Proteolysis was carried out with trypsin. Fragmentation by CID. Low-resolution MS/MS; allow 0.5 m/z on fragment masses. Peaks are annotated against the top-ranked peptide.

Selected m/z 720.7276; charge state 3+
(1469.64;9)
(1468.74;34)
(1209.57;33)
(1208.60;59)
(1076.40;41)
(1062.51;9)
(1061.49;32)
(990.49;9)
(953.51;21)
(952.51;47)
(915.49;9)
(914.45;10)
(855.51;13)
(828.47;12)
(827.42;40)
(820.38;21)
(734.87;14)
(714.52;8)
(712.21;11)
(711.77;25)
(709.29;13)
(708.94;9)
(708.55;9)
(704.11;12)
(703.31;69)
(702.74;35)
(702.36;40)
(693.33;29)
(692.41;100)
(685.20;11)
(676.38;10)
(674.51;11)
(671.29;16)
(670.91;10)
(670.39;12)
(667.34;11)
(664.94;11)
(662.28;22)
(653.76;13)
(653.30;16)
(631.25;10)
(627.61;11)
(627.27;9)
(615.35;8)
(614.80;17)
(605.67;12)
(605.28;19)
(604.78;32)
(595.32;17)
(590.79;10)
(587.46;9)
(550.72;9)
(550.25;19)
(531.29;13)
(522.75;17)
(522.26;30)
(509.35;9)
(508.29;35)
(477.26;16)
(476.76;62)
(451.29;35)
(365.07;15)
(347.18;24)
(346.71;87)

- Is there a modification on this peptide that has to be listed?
  Yes. Modification(s): a TMTpro tag on the N-terminus, oxidation on M6 and a TMTpro tag on K13.

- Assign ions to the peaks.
  451.29,y1 +K[+304.2071]
508.29,y2 +G
595.32,y3 +S
692.41,y4 +P
346.71,y4^2+
855.51,y5 +Y
952.51,y6 +P
476.76,y6^2+
550.25,y7^2+ +F
667.34,y9^2+ +SM[+15.9949]
615.35,b2 +[+304.2071]-FY
914.45,b5 +VLS
1061.49,b6 +M[+15.9949]
531.29,b6^2+
1208.60,b7 +F
604.78,b7^2+
653.30,b8^2+ +P
1468.74,b9 +Y
734.87,b9^2+
614.80,y8-H2O^2+
522.26,b6-H2O^2+
827.42,b4 or b11^2+
509.35,y2 M+1
693.33,y4 M+1
953.51,y6 M+1
1062.51,b6 M+1
1209.57,b7 M+1
1469.64,b9 M+1

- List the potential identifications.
  [+304.2071]-FYVLSM[+15.9949]FPYPSGK[+304.2071]
P(correct): 99%

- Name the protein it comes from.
  Leucine--tRNA ligase, mitochondrial (LARS2, Q15031), residues 84 to 96.

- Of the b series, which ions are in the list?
  b2, b5, b6, b7, b8 and b9.

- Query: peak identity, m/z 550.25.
  The peak at m/z 550.25 is the ion y7^2+, which here means the last 7 residues (FPYPSGK), charge 2+.

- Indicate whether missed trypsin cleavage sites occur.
  Zero.